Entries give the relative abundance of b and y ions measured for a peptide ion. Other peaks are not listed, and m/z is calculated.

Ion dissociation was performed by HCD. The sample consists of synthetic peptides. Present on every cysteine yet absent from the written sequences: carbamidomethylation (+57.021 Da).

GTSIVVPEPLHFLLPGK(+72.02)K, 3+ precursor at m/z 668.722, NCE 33
147.113   15 (y1+), 159.076   12 (b2+), 246.108   5 (b3+), 251.155   14 (y4++), 359.193   11 (b4+), 458.261   13 (b5+), 501.303   74 (y4+), 506.303   20 (y8++),
611.371   53 (y10++), 614.387   13 (y5+), 724.419   100 (y12++), 727.471   12 (y6+), 773.953   27 (y13++), 874.540   24 (y7+), 1011.599   18 (y8+), 1130.620   33 (b11+),
1221.735   29 (y10+), 1447.831   15 (y12+)

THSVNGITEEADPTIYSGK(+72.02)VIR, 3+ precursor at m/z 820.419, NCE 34
175.119   26 (y1+), 239.114   16 (b2+), 288.203   8 (y2+), 326.146   9 (b3+), 387.271   5 (y3+), 405.709   4 (b8++), 425.214   5 (b4+), 539.257   10 (b5+),
596.279   13 (b6+), 603.348   9 (y10++), 644.409   25 (y5+), 709.363   27 (b7+), 731.441   50 (y6+), 810.410   8 (b8+), 894.504   100 (y7+), 939.453   6 (b9+),
1007.588   26 (y8+), 1068.496   4 (b10+), 1108.636   20 (y9+), 1139.533   8 (b11+), 1205.689   56 (y10+), 1254.560   29 (b12+), 1320.716   11 (y11+), 1391.753   6 (y12+)

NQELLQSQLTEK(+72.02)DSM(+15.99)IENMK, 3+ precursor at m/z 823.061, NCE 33
147.113   100 (y1+), 243.109   61 (b2+), 372.151   53 (b3+), 485.235   36 (b4+), 598.320   24 (b5+), 634.323   32 (y5+), 868.390   33 (y7+), 983.417   75 (y8+),
1183.533   32 (y9+), 1413.624   37 (y11+)

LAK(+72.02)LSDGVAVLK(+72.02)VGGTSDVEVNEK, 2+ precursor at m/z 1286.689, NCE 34
147.113   18 (y1+), 385.245   100 (b3+), 390.198   32 (y3+), 489.267   32 (y4+), 498.329   12 (b4+), 618.309   21 (y5+), 717.378   27 (y6+), 832.405   15 (y7+),
856.477   14 (b8+), 919.437   17 (y8+), 927.515   14 (b9+), 1077.506   19 (y10+), 1134.527   62 (y11+), 1233.596   52 (y12+), 1433.712   22 (y13+), 1546.796   39 (y14+),
1645.864   20 (y15+), 1716.901   21 (y16+)

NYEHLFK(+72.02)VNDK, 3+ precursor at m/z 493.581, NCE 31
147.113   46 (y1+), 238.129   6 (y4++), 262.140   29 (y2+), 278.114   9 (b2+), 329.153   12 (b5++), 338.187   17 (y5++), 376.183   65 (y3+), 411.721   4 (y6++),
468.263   4 (y7++), 475.251   100 (y4+), 502.745   1 (b7++), 536.793   31 (y8++), 552.280   2 (b8++), 601.314   16 (y9++), 657.299   4 (b5+), 675.367   48 (y5+),
682.846   15 (y10++), 804.367   8 (b6+), 822.436   38 (y6+), 935.520   25 (y7+), 1072.579   5 (y8+), 1103.552   1 (b8+)

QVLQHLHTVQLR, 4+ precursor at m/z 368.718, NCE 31
175.119   43 (y1+), 208.634   2 (y3++), 228.134   5 (b2+), 258.169   2 (y4++), 288.203   30 (y2+), 308.692   2 (y5++), 319.847   1 (b8+++), 335.198   10 (y8+++),
360.214   29 (b6++), 377.222   8 (y6++), 377.884   1 (y9+++), 415.579   23 (y10+++), 416.262   100 (y3+), 428.743   4 (b7++), 433.251   1 (b11+++), 433.764   5 (y7++),
448.602   2 (y11+++), 479.267   1 (b8++), 502.293   31 (y8++), 515.330   15 (y4+), 528.801   2 (b9++), 566.323   7 (y9++), 606.336   1 (b5+), 616.378   27 (y5+),
622.865   6 (y10++), 649.372   1 (b11++), 719.420   1 (b6+), 753.437   19 (y6+), 866.521   6 (y7+), 1003.580   2 (y8+)

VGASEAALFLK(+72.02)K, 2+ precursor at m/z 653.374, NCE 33
147.113   73 (y1+), 157.097   95 (b2+), 228.134   54 (b3+), 315.166   18 (b4+), 347.229   95 (y2+), 460.313   92 (y3+), 607.381   89 (y4+), 699.367   8 (b8+),
720.465   66 (y5+), 791.503   84 (y6+), 862.540   100 (y7+), 991.582   44 (y8+), 1078.614   62 (y9+), 1149.651   16 (y10+), 1206.673   76 (y11+)

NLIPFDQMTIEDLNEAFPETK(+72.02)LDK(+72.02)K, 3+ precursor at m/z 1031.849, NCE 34
147.113   5 (y1+), 228.134   59 (b2+), 341.218   51 (b3+), 347.229   29 (y2+), 462.256   13 (y3+), 551.803   21 (y8++), 575.340   14 (y4+), 625.337   4 (y9++),
775.456   10 (y5+), 828.425   2 (b7+), 876.504   18 (y6+), 959.466   1 (b8+), 1005.546   7 (y7+), 1102.599   100 (y8+), 1249.667   27 (y9+), 1255.104   2 (y20++),
1320.705   12 (y10+), 1417.667   5 (b12+), 1449.747   5 (y11+), 1563.790   5 (y12+)

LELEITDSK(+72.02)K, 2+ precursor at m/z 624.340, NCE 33
147.113   12 (y1+), 243.134   100 (b2+), 347.229   21 (y2+), 356.218   14 (b3+), 382.213   2 (y6++), 434.261   19 (y3+), 485.261   9 (b4+), 549.288   15 (y4+),
650.336   49 (y5+), 763.420   43 (y6+), 892.462   36 (y7+), 1005.546   55 (y8+), 1134.589   10 (y9+)

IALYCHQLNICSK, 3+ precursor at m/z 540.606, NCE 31
147.113   100 (y1+), 185.128   94 (b2+), 234.145   20 (y2+), 298.213   4 (b3+), 394.175   45 (y3+), 461.276   6 (b4+), 500.256   33 (y8++), 500.258   33 (b8++),
507.260   15 (y4+), 580.271   29 (y9++), 621.302   12 (y5+), 621.307   12 (b5+), 661.803   52 (y10++), 718.345   53 (y11++), 734.387   31 (y6+), 753.863   64 (y12++),
862.445   39 (y7+), 886.424   6 (b7+), 999.504   18 (y8+), 999.508   18 (b8+), 1159.535   5 (y9+), 1322.598   1 (y10+)